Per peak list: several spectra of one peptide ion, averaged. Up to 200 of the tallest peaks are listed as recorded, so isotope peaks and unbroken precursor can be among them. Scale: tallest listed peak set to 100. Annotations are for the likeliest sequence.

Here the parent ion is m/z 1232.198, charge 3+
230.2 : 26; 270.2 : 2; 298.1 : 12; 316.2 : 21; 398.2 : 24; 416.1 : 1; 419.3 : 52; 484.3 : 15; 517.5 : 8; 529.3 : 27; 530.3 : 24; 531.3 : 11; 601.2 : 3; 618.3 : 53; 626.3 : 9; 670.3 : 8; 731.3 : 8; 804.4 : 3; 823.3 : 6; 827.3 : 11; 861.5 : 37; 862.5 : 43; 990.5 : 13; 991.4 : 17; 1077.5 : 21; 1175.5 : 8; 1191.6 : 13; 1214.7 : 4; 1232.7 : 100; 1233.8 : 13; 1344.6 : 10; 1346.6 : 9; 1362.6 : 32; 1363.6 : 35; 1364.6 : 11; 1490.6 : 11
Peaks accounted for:
m/z 419.3: y4
m/z 618.3: y6 +AQ
m/z 804.4: y8 +AD
m/z 861.5: y9 +G
m/z 990.5: y10 +E
m/z 1077.5: y11 +S
m/z 1191.6: y12 +N
m/z 1362.6: y14 +GN
m/z 1490.6: y15 +Q
m/z 416.1: b4
m/z 529.3: b5 +I
m/z 601.2: y6-NH3
m/z 270.2: b3-H2O
m/z 398.2: b4-H2O
m/z 626.3: b6-NH3
m/z 827.3: b8-H2O
Top hit: GETQINSDLTGYGQWEYN[Deamidated]FQGNNSEGADAQTGNK
Estimated probability: 60%
Also possible: GETQIN[Deamidated]SDLTGYGQWEYNFQGNNSEGADAQTGNK, probability 20%; GETQINSDLTGYGQWEYNFQGN[Deamidated]NSEGADAQTGNK, probability 5%
The doubt is over which residue is modified.

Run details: In terms of species, the sample is from Escherichia coli. The fragmentation method was HCD. The fragment scans are low resolution (about ±0.5 m/z).